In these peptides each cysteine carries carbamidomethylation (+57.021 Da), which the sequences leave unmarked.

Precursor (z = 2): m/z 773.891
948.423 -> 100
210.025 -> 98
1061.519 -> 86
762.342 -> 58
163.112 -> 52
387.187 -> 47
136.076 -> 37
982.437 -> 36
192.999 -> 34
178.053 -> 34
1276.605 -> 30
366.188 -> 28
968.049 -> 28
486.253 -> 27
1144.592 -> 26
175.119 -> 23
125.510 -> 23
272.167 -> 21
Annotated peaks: [(175.119, "y1 +R"), (272.167, "y2 +P"), (762.342, "y6"), (948.423, "y8 +SV"), (1061.519, "y9 +I"), (387.187, "b4"), (486.253, "b5 +V")]
Best match: SALDVISVCCVAPR (0.90)
Modified residues: only the fixed ones
Chemical formula: C64H111N19O21S2
Calculated monoisotopic mass: 1545.7643 Da
Bond coverage: 6 of 13
Measured neutral mass: 1545.767 Da
Residues the ladder does not order: S1-D4, S7-V8, C9-A12

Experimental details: Peptides were generated by digestion with trypsin. Fragmentation by HCD; spectra measured on Q Exactive.